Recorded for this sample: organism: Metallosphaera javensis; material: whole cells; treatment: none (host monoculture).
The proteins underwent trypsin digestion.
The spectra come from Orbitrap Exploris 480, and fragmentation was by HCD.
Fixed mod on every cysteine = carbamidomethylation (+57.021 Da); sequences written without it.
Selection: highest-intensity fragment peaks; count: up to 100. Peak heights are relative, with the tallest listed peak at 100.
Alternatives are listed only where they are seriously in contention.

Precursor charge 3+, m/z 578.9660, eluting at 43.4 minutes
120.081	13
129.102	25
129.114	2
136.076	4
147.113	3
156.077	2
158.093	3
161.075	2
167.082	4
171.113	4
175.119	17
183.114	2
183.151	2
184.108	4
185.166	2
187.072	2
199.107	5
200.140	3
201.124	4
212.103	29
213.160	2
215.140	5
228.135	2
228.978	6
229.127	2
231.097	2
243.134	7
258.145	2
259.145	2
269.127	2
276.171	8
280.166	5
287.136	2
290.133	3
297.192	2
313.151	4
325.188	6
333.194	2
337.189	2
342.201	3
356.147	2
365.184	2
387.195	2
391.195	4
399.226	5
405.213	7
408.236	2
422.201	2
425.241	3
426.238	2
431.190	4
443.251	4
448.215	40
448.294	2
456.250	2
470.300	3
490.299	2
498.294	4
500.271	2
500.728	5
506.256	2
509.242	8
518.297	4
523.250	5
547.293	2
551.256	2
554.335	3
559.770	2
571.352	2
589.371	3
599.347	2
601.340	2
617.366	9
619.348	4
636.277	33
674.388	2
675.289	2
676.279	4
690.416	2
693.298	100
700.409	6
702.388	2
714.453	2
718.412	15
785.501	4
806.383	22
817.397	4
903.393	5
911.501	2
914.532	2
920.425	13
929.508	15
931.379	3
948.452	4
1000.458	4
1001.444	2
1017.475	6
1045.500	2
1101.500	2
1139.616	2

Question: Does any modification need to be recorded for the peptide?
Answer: No, none.

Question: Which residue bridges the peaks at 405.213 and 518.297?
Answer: The gap equals 113.084 and corresponds to leucine or isoleucine (L/I), which has a residue mass of 113.084.

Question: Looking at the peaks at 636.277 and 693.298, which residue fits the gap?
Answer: They sit 57.021 apart, and that matches glycine (G) (residue mass 57.021).

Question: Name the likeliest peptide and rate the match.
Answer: FKELVTPNLGGMGSER
Reliability: secure, 98%

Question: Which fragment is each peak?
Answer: 175.12 -> y1, 391.20 -> y3, 448.22 -> y4, 290.13 -> y5++, 636.28 -> y6, 693.30 -> y7, 806.38 -> y8, 920.43 -> y9, 1017.48 -> y10, 509.24 -> y10++, 559.77 -> y11++, 276.17 -> b2, 405.21 -> b3, 518.30 -> b4, 617.37 -> b5, 718.41 -> b6, 408.24 -> b7++, 929.51 -> b8, 158.09 -> y1-NH3, 287.14 -> y2-NH3, 431.19 -> y4-NH3, 675.29 -> y7-H2O, 903.39 -> y9-NH3, 1000.46 -> y10-NH3, 500.73 -> y10-NH3++, 1101.50 -> y11-NH3, 551.26 -> y11-NH3++, 259.15 -> b2-NH3, 700.41 -> b6-H2O, 911.50 -> b8-H2O, 456.25 -> b8-H2O++, 1139.62 -> b11-NH3, 490.30 -> a4, 589.37 -> a5, 690.42 -> a6, 171.11 -> internal LG, 183.11 -> internal VT-H2O, 184.11 -> internal PN-CO, 185.17 -> internal LV-CO, 199.11 -> internal TP, 200.14 -> internal NL-CO, 201.12 -> internal VT, 212.10 -> internal PN, 213.16 -> internal LV, 215.14 -> internal EL-CO, 228.14 -> internal NL, 243.13 -> internal EL, 258.15 -> internal KE, 313.15 -> internal TPN, 325.19 -> internal PNL, 342.20 -> internal ELV, 443.25 -> internal ELVT, 470.30 -> internal KELV, 120.08 -> imm. F, 129.11 -> imm. R

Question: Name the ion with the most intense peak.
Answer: The ion at m/z 693.298 is y7, corresponding to the last 7 residues (GGMGSER), charge 1+.

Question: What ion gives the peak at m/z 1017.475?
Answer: The identity of the m/z 1017.475 peak is y10: the last 10 residues (PNLGGMGSER), charge 1+.

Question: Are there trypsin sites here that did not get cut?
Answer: 1 in total, after K2.

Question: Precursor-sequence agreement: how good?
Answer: Calculation gives m/z 578.9663, hence an error of -0.5 ppm.